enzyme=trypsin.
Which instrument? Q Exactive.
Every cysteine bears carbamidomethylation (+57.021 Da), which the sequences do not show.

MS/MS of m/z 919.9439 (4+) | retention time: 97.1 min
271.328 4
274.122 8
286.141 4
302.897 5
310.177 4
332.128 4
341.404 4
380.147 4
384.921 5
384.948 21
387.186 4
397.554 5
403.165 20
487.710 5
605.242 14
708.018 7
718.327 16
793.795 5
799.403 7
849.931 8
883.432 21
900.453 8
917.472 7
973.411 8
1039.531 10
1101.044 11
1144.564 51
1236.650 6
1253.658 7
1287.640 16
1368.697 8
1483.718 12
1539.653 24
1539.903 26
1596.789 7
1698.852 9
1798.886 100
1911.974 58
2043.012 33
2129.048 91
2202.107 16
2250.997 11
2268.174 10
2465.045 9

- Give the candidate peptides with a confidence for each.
  * CLEMALDGTLDGLSASMITTLDDTLRPFSQNYK (confidence 0.99)

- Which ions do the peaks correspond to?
  310.177 (y2), 883.432 (y7), 1039.531 (y8), 1253.658 (y10), 1368.697 (y11), 1483.718 (y12), 1596.789 (y13), 1798.886 (y15), 1911.974 (y16), 2043.012 (y17), 1101.044 (y19^2), 1144.564 (y20^2), 274.122 (b2), 403.165 (b3), 605.242 (b5), 718.327 (b6), 1236.650 (y10-NH3), 973.411 (b9-H2O), 286.141 (int(LDG)), 332.128 (int(EMA)), 387.186 (int(LDGT))

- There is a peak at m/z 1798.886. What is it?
  m/z 1798.886 corresponds to y15, i.e. the last 15 residues (TTLDDTLRPFSQNYK), charge 1+.